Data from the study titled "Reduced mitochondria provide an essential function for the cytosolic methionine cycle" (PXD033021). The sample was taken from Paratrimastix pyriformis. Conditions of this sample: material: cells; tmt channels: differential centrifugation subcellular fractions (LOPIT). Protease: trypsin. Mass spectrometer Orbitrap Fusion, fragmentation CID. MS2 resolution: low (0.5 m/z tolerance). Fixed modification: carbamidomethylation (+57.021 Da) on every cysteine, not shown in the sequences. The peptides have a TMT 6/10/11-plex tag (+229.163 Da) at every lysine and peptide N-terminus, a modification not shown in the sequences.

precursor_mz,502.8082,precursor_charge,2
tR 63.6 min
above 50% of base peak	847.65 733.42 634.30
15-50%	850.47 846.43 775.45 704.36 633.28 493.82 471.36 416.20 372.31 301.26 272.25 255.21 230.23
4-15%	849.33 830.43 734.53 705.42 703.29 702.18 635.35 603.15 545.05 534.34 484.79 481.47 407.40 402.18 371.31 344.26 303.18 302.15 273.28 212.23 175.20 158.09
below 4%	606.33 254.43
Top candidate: AAVYVPR, probability 0.99
Modified residues: only the fixed ones | Monoisotopic mass: 1003.6018 Da | Mass error: +0.1 ppm | Share of listed intensity explained: 61% | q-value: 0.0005 | Source protein: Uncharacterized protein (PAPYR_4028, A0ABQ8UL78) | Organism: Paratrimastix pyriformis | Neutral mass: 1003.602 Da | Stretches of unproven order: none
What each peak is: 158.09 y1-NH3 | 175.20 y1 | 255.21 y2-NH3 | 272.25 y2 | 301.26 b1 | 344.26 a2 | 371.31 y3 | 372.31 b2 | 471.36 b3 | 493.82 prec-H2O^2+ | 534.34 y4 | 606.33 a4 | 633.28 y5 | 634.30 b4 | 635.35 b4 13C | 704.36 y6 | 705.42 y6 13C | 733.42 b5 | 734.53 b5 13C | 830.43 b6